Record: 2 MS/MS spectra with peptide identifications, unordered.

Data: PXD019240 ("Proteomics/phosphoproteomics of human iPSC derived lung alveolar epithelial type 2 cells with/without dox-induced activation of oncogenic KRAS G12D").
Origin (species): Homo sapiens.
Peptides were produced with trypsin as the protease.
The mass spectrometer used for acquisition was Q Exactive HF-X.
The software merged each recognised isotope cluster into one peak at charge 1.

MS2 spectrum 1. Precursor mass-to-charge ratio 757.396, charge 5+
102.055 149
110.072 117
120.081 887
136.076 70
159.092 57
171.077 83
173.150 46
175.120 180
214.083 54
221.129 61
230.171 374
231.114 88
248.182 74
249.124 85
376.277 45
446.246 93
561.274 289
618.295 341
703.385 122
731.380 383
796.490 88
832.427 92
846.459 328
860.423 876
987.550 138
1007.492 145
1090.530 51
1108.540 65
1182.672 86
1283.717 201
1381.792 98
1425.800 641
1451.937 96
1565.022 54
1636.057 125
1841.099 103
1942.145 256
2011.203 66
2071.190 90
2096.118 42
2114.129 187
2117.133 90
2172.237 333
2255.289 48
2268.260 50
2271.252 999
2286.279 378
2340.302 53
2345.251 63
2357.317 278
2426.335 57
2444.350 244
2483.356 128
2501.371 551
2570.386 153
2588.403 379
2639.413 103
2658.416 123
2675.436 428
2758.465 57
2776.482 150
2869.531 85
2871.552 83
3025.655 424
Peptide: [TMT6plex]-SEN[Deamidated]GLEFTSSGSANTETTK[TMT6plex]VTGSLETK[TMT6plex]YR
Reliability: 0.99
Lower-ranked matches: none
Calculated mass: 3781.9466 Da
Measured neutral mass: 3781.944 Da
Stretches of unproven order: S1-E2, T18-V20, G22-E25, T26-Y28
Explained peaks:
102.055 149 imm E
110.072 117 none
120.081 887 imm F
136.076 70 imm Y
159.092 57 none
171.077 83 none
173.150 46 none
175.120 180 y1
214.083 54 none
221.129 61 internal-FT-CO
230.171 374 tag ion
231.114 88 internal-FT-H2O
248.182 74 none
249.124 85 internal-FT
376.277 45 none
446.246 93 b2
561.274 289 b3
618.295 341 b4
703.385 122 a5
731.380 383 b5
796.490 88 y4
832.427 92 a6
846.459 328 none
860.423 876 b6
987.550 138 none
1007.492 145 b7
1090.530 51 b8-H2O
1108.540 65 b8
1182.672 86 y8
1283.717 201 y9
1381.792 98 none
1425.800 641 none
1451.937 96 none
1565.022 54 none
1636.057 125 none
1841.099 103 y12
1942.145 256 y13
2011.203 66 none
2071.190 90 y14
2096.118 42 none
2114.129 187 none
2117.133 90 none
2172.237 333 y15
2255.289 48 none
2268.260 50 y16-H2O
2271.252 999 none
2286.279 378 y16
2340.302 53 y17-NH3
2345.251 63 none
2357.317 278 y17
2426.335 57 y18-H2O
2444.350 244 y18
2483.356 128 y19-H2O
2501.371 551 y19
2570.386 153 y20-H2O
2588.403 379 y20
2639.413 103 none
2658.416 123 y21-NH3
2675.436 428 y21
2758.465 57 y22-H2O
2776.482 150 y22
2869.531 85 none
2871.552 83 none
3025.655 424 none

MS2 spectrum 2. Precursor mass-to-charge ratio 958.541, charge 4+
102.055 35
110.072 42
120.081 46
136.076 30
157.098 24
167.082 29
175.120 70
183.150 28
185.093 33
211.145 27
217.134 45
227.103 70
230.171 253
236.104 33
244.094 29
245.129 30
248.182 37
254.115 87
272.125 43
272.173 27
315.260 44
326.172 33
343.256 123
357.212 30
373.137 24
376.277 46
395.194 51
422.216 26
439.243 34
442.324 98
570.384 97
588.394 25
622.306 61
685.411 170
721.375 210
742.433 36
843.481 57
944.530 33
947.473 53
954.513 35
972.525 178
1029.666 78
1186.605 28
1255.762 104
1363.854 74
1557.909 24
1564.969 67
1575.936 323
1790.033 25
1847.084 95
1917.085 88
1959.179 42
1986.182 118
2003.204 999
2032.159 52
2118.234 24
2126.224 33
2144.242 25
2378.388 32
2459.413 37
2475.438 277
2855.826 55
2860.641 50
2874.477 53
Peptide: [TMT6plex]-LVQN[Deamidated]GTEPSSLPFLDPNARPLVPEVSIK[TMT6plex]TPR
Reliability: 0.99
Lower-ranked matches: none
Calculated mass: 3830.1348 Da
Measured neutral mass: 3830.135 Da
Stretches of unproven order: P8-L11, F13-L14, P16-R19, P20-V22, P23-E24, V25-T29
Explained peaks:
102.055 35 imm E
110.072 42 none
120.081 46 imm F
136.076 30 none
157.098 24 internal-PS-CO
167.082 29 internal-PS-H2O
175.120 70 y1
183.150 28 internal-LP-CO
185.093 33 internal-PS
211.145 27 internal-LP
217.134 45 internal-PF-CO
227.103 70 internal-EP
230.171 253 tag ion
236.104 33 none
244.094 29 internal-QN[Deamidated]
245.129 30 internal-PF
248.182 37 none
254.115 87 internal-PSS-H2O
272.125 43 internal-PSS
272.173 27 y2
315.260 44 a1
326.172 33 internal-LDP
343.256 123 b1
357.212 30 none
373.137 24 none
376.277 46 none
395.194 51 none
422.216 26 none
439.243 34 internal-PNAR
442.324 98 b2
570.384 97 b3
588.394 25 none
622.306 61 none
685.411 170 b4
721.375 210 none
742.433 36 b5
843.481 57 b6
944.530 33 a7
947.473 53 none
954.513 35 b7-H2O
972.525 178 b7
1029.666 78 y7
1186.605 28 none
1255.762 104 y9
1363.854 74 none
1557.909 24 none
1564.969 67 y12
1575.936 323 none
1790.033 25 none
1847.084 95 none
1917.085 88 none
1959.179 42 none
1986.182 118 y16-NH3
2003.204 999 y16
2032.159 52 none
2118.234 24 y17
2126.224 33 none
2144.242 25 none
2378.388 32 y19
2459.413 37 none
2475.438 277 y20
2855.826 55 none
2860.641 50 none
2874.477 53 none